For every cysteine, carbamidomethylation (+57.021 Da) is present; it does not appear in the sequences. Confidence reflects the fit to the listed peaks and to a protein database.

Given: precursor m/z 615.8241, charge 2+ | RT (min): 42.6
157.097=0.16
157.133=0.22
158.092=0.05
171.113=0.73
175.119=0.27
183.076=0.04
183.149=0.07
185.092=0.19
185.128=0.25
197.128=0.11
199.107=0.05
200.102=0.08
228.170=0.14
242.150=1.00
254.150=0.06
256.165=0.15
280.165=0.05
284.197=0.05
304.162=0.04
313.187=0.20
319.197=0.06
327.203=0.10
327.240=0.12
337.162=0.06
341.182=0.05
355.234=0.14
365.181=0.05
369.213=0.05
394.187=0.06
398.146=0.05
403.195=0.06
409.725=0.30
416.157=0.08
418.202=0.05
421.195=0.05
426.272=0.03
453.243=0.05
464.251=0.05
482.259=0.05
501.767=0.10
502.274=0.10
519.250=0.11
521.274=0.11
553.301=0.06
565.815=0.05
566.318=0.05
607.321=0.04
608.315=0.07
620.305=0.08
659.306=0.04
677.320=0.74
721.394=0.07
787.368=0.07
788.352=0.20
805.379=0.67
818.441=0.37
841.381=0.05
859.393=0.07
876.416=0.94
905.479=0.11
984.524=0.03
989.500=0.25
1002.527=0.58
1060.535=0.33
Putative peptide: AVALAQGTTNER
Certainty: confident, 99%
Could also be: none
Formula: C50H87N17O19
Theoretical neutral mass: 1229.6364 Da
Share of listed intensity explained: 66%
Bonds covered: 10 of 11
From protein: Glutamate/aspartate ABC transporter, periplasmic substrate-binding protein (gltI, Q5LQ38)
Residues: 150-161
Taxon: Ruegeria pomeroyi
Precursor neutral mass: 1229.634 Da
Matched peaks:
m/z 157.13: internal AL-CO
m/z 158.09: y1-NH3
m/z 171.11: b2
m/z 175.12: y1
m/z 185.13: internal AL
m/z 200.10: internal AQ
m/z 242.15: b3
m/z 256.17: internal ALA
m/z 284.20: internal VAL
m/z 304.16: y2
m/z 313.19: internal LAQ
m/z 327.24: a4
m/z 355.23: b4
m/z 394.19: y7-H2O^2
m/z 403.20: y7^2
m/z 418.20: y3
m/z 426.27: b5
m/z 519.25: y4
m/z 620.31: y5
m/z 659.31: y6-H2O
m/z 677.32: y6
m/z 787.37: y7-H2O
m/z 788.35: y7-NH3
m/z 805.38: y7
m/z 859.39: y8-NH3
m/z 876.42: y8
m/z 989.50: y9
m/z 1060.54: y10
Another precursor seems to contribute: VKPSPTVAMTAK, charge 2, m/z 615.35; its peaks: b2 228.17, y3 319.20, y5 521.27, y7 721.39, y8 818.44, y9 905.48, y10 1002.53

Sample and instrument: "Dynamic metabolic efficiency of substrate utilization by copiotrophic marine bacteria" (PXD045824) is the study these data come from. Organisms in this study: Alteromonas macleodii and Ruegeria pomeroyi DSS-3. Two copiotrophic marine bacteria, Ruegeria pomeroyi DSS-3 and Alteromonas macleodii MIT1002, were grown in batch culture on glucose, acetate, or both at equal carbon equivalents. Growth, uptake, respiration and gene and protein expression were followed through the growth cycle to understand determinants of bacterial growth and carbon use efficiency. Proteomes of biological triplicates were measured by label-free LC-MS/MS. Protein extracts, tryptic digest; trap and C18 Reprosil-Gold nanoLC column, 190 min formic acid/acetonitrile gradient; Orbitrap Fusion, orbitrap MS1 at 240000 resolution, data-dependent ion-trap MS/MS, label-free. Recorded for this sample: strain: DSS-3; material: cells; medium: acetate. enzyme=trypsin. Measured on Orbitrap Fusion.